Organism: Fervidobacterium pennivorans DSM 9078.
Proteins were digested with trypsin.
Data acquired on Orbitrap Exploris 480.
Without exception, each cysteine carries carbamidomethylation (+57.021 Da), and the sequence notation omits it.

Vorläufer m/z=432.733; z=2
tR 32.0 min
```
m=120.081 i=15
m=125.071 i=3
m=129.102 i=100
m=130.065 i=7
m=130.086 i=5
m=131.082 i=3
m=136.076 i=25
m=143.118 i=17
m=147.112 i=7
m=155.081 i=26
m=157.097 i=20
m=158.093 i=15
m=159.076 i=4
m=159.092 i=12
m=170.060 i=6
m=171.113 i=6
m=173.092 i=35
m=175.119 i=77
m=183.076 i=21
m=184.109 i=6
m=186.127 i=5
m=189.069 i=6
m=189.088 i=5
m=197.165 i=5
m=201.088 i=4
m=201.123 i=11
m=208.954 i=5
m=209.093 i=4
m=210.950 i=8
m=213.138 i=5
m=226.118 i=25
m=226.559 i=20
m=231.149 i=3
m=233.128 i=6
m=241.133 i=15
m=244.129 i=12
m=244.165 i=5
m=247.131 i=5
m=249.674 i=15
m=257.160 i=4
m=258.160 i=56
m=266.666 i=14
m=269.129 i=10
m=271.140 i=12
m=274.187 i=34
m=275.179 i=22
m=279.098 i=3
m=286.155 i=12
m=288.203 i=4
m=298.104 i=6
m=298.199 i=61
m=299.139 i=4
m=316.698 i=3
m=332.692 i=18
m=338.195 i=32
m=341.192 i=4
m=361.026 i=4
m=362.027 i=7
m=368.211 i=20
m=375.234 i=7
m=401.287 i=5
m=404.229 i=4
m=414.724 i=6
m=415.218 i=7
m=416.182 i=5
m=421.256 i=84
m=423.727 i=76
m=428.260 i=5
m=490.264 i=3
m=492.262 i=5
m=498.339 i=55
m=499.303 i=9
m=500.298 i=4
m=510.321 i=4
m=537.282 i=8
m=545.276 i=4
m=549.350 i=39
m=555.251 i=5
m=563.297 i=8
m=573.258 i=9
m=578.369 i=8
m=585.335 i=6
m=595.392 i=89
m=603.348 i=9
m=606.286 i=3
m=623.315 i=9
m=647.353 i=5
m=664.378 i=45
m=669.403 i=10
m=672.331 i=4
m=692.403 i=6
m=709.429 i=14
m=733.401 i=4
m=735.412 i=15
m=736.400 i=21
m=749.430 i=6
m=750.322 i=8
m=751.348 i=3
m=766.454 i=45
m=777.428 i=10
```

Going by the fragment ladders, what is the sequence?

For the precursor at m/z 432.733 in charge state 2+, the neutral mass is 863.451 Da.

Reading the y ions from the C-terminus, with water plus a proton (19.018) as the start:
y1 175.119: +156.101 = R
y2 274.187: +99.068 = V
y3 421.256: +147.069 = F
y4 549.350: +128.094 = K
y5 664.378: +115.028 = D
y6 735.412: +71.034 = A
Intact peptide (MH+) less the final y ion: 129.05 = E

EADKFVR matches; calculated mass 863.450 Da.

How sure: very strong
Ions assigned:
  120.081 F immonium
  158.093 y1-NH3+
  173.092 a2+
  175.119 y1+
  183.076 b2-H2O+
  201.088 b2+
  257.160 y2-NH3+
  266.666 y4-NH3++
  274.187 y2+
  275.179 y4++
  298.104 b3-H2O+
  332.692 y5++
  368.211 y6++
  404.229 y3-NH3+
  421.256 y3+
  423.727 precursor-H2O++
  490.264 internal-DKFV
  549.350 y4+
  647.353 y5-NH3+
  664.378 y5+
  672.331 b6-H2O+
  735.412 y6+